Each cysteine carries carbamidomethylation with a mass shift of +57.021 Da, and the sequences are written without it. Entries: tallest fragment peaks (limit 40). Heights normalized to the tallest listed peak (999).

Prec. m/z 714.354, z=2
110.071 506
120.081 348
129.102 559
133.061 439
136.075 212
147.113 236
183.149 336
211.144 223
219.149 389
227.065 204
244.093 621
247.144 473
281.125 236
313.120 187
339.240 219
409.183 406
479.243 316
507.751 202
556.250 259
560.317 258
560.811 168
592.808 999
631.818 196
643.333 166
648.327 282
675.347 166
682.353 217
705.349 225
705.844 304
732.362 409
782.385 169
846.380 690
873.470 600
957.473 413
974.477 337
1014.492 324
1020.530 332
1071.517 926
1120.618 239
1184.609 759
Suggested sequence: DQPIKPLDHAM(+15.99)F
Probability: 80%
Marked peaks:
ion	m/z
immonium H	110.071
immonium F	120.081
b2-NH3	227.065
b2	244.093
y2	313.120
int. PIK	339.240
y10-CH4SO²⁺	560.811
y10²⁺	592.808
b11²⁺	631.818
y11-NH3²⁺	648.327
parent-CH4SO²⁺	682.353
parent-H2O²⁺	705.349
parent-NH3²⁺	705.844
y7-CH4SO	782.385
y7	846.380
y8	974.477
y10-CH4SO	1120.618
y10	1184.609

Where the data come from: The specimen is from Scophthalmus maximus. The sample: material: liver lipid droplets; time: 48 hours post-injection; treatment: PBS injection (control). The peptides come from proteins digested with trypsin. MS2 spectra: HCD, acquired on Q Exactive HF.